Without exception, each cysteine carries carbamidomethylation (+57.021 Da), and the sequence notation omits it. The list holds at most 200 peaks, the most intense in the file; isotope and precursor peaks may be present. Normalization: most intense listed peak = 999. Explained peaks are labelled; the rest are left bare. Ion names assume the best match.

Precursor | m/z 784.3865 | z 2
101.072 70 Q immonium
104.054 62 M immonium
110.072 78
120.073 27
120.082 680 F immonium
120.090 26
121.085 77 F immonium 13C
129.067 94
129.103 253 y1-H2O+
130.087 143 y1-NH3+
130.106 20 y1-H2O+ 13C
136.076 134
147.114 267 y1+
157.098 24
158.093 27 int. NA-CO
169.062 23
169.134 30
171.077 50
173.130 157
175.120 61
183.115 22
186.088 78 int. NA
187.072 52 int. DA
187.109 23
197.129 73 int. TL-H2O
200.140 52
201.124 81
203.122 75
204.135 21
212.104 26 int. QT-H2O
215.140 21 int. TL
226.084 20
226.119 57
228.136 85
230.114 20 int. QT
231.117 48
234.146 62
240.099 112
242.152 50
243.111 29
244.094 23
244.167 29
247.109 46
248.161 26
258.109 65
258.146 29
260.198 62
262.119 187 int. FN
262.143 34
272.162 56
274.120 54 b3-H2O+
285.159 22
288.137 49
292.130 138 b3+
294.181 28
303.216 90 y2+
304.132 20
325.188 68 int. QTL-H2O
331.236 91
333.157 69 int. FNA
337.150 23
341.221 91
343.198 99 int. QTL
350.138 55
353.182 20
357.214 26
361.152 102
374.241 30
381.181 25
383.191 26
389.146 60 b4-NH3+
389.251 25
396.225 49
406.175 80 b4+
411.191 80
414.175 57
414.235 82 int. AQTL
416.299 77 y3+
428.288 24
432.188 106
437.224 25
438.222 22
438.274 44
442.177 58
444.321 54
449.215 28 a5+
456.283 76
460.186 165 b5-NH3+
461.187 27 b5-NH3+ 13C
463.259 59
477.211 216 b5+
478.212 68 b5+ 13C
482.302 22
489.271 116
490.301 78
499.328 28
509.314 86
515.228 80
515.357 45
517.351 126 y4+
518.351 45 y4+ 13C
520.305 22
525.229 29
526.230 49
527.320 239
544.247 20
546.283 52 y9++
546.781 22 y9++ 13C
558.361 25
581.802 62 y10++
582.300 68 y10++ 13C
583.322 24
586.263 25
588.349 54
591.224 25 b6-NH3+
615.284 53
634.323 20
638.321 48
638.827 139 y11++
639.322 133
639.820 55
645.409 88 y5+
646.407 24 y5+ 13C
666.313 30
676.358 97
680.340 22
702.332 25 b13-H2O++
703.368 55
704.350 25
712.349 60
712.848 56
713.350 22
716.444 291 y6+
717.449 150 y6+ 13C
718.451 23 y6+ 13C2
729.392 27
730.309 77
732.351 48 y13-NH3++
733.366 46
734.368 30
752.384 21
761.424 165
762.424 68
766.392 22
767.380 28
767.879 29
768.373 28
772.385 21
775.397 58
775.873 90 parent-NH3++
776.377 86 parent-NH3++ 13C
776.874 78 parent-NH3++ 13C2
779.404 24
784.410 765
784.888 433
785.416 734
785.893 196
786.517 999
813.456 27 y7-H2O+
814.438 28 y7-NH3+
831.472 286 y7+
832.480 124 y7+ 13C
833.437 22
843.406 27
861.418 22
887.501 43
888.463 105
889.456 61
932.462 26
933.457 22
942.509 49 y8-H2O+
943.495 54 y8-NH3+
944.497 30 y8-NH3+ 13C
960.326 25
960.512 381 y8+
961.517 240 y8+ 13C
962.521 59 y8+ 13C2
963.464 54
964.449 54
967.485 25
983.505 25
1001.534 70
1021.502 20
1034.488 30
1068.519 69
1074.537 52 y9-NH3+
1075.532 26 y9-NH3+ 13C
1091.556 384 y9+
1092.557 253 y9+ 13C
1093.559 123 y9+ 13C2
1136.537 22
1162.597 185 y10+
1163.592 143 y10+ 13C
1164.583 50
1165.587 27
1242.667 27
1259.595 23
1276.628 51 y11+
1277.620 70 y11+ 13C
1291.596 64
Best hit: SGFNAMEDAQTLRK (99%)
Modified residues: none
Elemental formula: C65H106N20O23S
Monoisotopic mass: 1566.7460 Da
Mass error: +7.9 ppm
Intensity explained: 44%
Backbone bonds with an ion: 11 of 13
Precursor neutral mass: 1566.758 Da

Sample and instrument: The material is from Homo sapiens. Fragmentation was carried out by HCD.